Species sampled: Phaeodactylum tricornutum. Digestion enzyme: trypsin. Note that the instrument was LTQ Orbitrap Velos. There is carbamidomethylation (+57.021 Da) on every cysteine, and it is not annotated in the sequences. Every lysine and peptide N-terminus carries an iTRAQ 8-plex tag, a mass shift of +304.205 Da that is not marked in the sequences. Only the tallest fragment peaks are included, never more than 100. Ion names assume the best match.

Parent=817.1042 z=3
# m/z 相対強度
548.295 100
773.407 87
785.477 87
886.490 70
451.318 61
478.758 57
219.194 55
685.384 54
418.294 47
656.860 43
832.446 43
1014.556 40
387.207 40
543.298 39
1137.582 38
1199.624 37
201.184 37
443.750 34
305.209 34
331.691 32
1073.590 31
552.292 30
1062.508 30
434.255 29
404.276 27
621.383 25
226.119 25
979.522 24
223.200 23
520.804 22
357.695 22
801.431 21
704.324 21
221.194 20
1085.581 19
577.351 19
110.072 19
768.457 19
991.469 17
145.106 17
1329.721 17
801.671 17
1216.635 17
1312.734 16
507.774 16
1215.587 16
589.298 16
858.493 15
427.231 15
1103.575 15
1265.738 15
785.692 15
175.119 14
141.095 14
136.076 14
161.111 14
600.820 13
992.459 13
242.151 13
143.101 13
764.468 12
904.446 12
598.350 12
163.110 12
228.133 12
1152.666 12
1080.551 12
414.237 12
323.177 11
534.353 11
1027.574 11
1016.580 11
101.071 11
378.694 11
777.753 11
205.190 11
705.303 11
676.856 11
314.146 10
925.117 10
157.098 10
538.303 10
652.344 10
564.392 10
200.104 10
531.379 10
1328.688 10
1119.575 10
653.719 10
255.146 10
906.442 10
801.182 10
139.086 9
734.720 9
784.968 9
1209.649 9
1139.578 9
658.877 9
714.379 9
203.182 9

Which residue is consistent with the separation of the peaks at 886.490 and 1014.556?
The gap comes to 128.066. The residue that fits is glutamine (Q), residue mass 128.059.

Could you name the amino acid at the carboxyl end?
Lysine, i.e. K.

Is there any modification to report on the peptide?
Yes, list oxidation on M15.

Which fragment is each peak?
Q immonium = 101.071; cleaved tag = 305.209; int(QAN) = 314.146; int(IQAN) = 427.231; b1 = 434.255; y1 = 451.318; y2-CH4SO = 534.353; b2 = 548.295; y2 = 598.350; y3-CH4SO = 621.383; y3 = 685.384; y4-CH4SO = 768.457; b4 = 773.407; y4 = 832.446; a5 = 858.493; b5 = 886.490; y5 = 979.522; b6 = 1014.556; y7-CH4SO = 1073.590; y6 = 1080.551; b7 = 1085.581; y7-H2O = 1119.575; y7 = 1137.582; b8 = 1199.624; b9 = 1312.734

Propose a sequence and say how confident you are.
* ENPQIQANLGTFFSM(ox)K, probability 0.99

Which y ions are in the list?
y1, y2, y3, y4, y5, y6 and y7.